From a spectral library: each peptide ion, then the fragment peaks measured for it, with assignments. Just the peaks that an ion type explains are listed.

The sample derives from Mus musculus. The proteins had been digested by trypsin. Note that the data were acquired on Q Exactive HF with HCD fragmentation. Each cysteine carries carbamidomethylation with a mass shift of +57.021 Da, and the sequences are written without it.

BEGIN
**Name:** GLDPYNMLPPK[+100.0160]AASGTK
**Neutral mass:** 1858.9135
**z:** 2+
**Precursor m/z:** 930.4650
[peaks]
productMz:129.10 ab:16 annotation:y1-18
productMz:130.09 ab:4 annotation:y1-17
productMz:136.08 ab:14 annotation:imm. Y
productMz:143.12 ab:7 annotation:a2
productMz:147.11 ab:8 annotation:y1
productMz:171.11 ab:5 annotation:b2
productMz:213.09 ab:4 annotation:internal DP
productMz:216.10 ab:4 annotation:internal ASG
productMz:233.13 ab:17 annotation:internal PY-28
productMz:246.09 ab:5 annotation:internal NM
productMz:261.12 ab:12 annotation:internal PY
productMz:286.14 ab:6 annotation:b3
productMz:375.17 ab:34 annotation:internal PYN
productMz:383.19 ab:4 annotation:b4
productMz:392.22 ab:6 annotation:y4
productMz:423.22 ab:5 annotation:internal PPK[+100.0160]
productMz:463.25 ab:6 annotation:y5
productMz:490.19 ab:4 annotation:internal DPYN
productMz:494.26 ab:5 annotation:internal PPK[+100.0160]A
productMz:506.21 ab:20 annotation:internal PYNM
productMz:534.29 ab:8 annotation:y6
productMz:619.29 ab:7 annotation:internal PYNML
productMz:643.27 ab:11 annotation:b6-17
productMz:762.40 ab:4 annotation:y7
productMz:774.31 ab:8 annotation:b7-17
productMz:791.34 ab:7 annotation:b7
productMz:859.45 ab:10 annotation:y8
productMz:887.39 ab:3 annotation:b8-17
productMz:904.43 ab:6 annotation:b8
productMz:938.50 ab:7 annotation:y9-18
productMz:956.51 ab:100 annotation:y9
productMz:1069.59 ab:12 annotation:y10
productMz:1200.62 ab:4 annotation:y11
END
Confidence: 99%

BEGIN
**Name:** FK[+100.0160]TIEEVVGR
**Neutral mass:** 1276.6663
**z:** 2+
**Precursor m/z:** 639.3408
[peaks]
productMz:120.08 ab:85 annotation:imm. F
productMz:158.09 ab:2 annotation:y1-17
productMz:175.12 ab:11 annotation:y1
productMz:187.14 ab:4 annotation:internal TI-28
productMz:197.13 ab:2 annotation:internal TI-18
productMz:201.12 ab:2 annotation:internal EV-28
productMz:211.11 ab:2 annotation:internal EV-18
productMz:215.11 ab:4 annotation:y2-17
productMz:215.14 ab:4 annotation:internal TI
productMz:229.12 ab:3 annotation:internal EV
productMz:232.14 ab:15 annotation:y2
productMz:302.17 ab:3 annotation:internal K[+100.0160]T-28
productMz:312.16 ab:5 annotation:internal K[+100.0160]T-18
productMz:314.18 ab:2 annotation:y3-17
productMz:330.17 ab:4 annotation:internal K[+100.0160]T
productMz:331.21 ab:11 annotation:y3
productMz:348.19 ab:2 annotation:a2
productMz:358.17 ab:9 annotation:b2-18
productMz:359.16 ab:7 annotation:b2-17
productMz:376.19 ab:37 annotation:b2
productMz:430.28 ab:14 annotation:y4
productMz:459.22 ab:13 annotation:b3-18
productMz:473.22 ab:3 annotation:internal TIEE
productMz:477.23 ab:16 annotation:b3
productMz:556.80 ab:3 annotation:y9-18^2
productMz:559.32 ab:18 annotation:y5
productMz:565.80 ab:2 annotation:y9^2
productMz:630.34 ab:2 annotation:precursor-18^2
productMz:670.36 ab:3 annotation:y6-18
productMz:688.36 ab:31 annotation:y6
productMz:801.45 ab:28 annotation:y7
productMz:902.49 ab:100 annotation:y8
productMz:1130.60 ab:4 annotation:y9
END
Confidence: 99%

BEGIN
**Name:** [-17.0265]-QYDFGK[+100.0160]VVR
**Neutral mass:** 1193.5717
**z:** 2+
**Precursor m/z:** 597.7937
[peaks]
productMz:112.09 ab:1 annotation:imm. R-17
productMz:120.08 ab:100 annotation:imm. F
productMz:136.08 ab:14 annotation:imm. Y
productMz:158.09 ab:4 annotation:y1-17
productMz:175.12 ab:45 annotation:y1
productMz:177.10 ab:1 annotation:internal FG-28
productMz:205.10 ab:2 annotation:internal FG
productMz:235.11 ab:18 annotation:internal DF-28
productMz:247.11 ab:31 annotation:a2
productMz:257.16 ab:3 annotation:y2-17
productMz:263.10 ab:2 annotation:internal DF
productMz:274.19 ab:28 annotation:y2
productMz:275.10 ab:17 annotation:b2
productMz:286.14 ab:6 annotation:internal GK[+100.0160]
productMz:301.19 ab:1 annotation:y4^2
productMz:356.23 ab:2 annotation:y3-17
productMz:362.13 ab:2 annotation:a3
productMz:373.26 ab:40 annotation:y3
productMz:385.21 ab:4 annotation:internal GK[+100.0160]V
productMz:390.13 ab:14 annotation:b3
productMz:403.23 ab:2 annotation:y6^2
productMz:433.21 ab:2 annotation:internal FGK[+100.0160]
productMz:509.20 ab:3 annotation:a4
productMz:537.20 ab:4 annotation:b4
productMz:594.22 ab:4 annotation:b5
productMz:601.36 ab:8 annotation:y4
productMz:641.37 ab:1 annotation:y5-17
productMz:658.39 ab:58 annotation:y5
productMz:805.46 ab:10 annotation:y6
productMz:822.33 ab:1 annotation:b6
productMz:920.48 ab:3 annotation:y7
END
Confidence: 99%

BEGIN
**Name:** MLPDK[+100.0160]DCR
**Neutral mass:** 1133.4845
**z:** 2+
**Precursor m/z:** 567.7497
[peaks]
productMz:104.05 ab:19 annotation:imm. M
productMz:158.09 ab:5 annotation:y1-17
productMz:175.12 ab:16 annotation:y1
productMz:185.09 ab:6 annotation:internal PD-28
productMz:213.09 ab:8 annotation:internal PD
productMz:217.14 ab:100 annotation:a2
productMz:245.13 ab:11 annotation:b2
productMz:326.17 ab:3 annotation:internal LPD
productMz:335.15 ab:56 annotation:y2
productMz:344.15 ab:2 annotation:internal DK[+100.0160]
productMz:441.20 ab:4 annotation:internal PDK[+100.0160]
productMz:445.69 ab:45 annotation:y6^2
productMz:450.18 ab:7 annotation:y3
productMz:678.29 ab:14 annotation:y4
productMz:793.31 ab:17 annotation:y5
productMz:890.37 ab:44 annotation:y6
END
Confidence: 99%